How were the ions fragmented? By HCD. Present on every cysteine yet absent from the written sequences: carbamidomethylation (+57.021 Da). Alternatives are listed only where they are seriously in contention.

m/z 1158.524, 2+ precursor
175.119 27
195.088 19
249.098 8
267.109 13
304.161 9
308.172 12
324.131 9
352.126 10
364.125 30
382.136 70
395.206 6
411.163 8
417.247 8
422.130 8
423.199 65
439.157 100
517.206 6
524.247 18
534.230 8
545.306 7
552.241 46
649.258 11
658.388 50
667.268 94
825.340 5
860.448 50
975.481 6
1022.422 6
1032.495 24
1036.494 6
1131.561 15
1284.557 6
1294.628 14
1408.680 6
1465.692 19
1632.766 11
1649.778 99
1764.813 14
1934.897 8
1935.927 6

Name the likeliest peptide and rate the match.
DEHGIDPSGNYVGDSDLQLER
How sure: very high, 99%

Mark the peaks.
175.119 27 y1+
195.088 19 internal-HG
249.098 8 internal-EH-H2O
267.109 13 internal-EH
304.161 9 y2+
308.172 12 internal-HGI
324.131 9 internal-EHG
352.126 10 ?
364.125 30 b3-H2O+
382.136 70 b3+
395.206 6 ?
411.163 8 a4+
417.247 8 y3+
422.130 8 ?
423.199 65 internal-HGID
439.157 100 b4+
517.206 6 ?
524.247 18 a5+
534.230 8 b5-H2O+
545.306 7 y4+
552.241 46 b5+
649.258 11 b6-H2O+
658.388 50 y5+
667.268 94 b6+
825.340 5 ?
860.448 50 y7+
975.481 6 y8+
1022.422 6 b10+
1032.495 24 y9+
1036.494 6 y19++
1131.561 15 y10+
1284.557 6 b12+
1294.628 14 y11+
1408.680 6 y12+
1465.692 19 y13+
1632.766 11 ?
1649.778 99 y15+
1764.813 14 y16+
1934.897 8 y18+
1935.927 6 ?

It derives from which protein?
Tubulin beta-3 chain (TUBB3, Q13509), residues 26 to 46.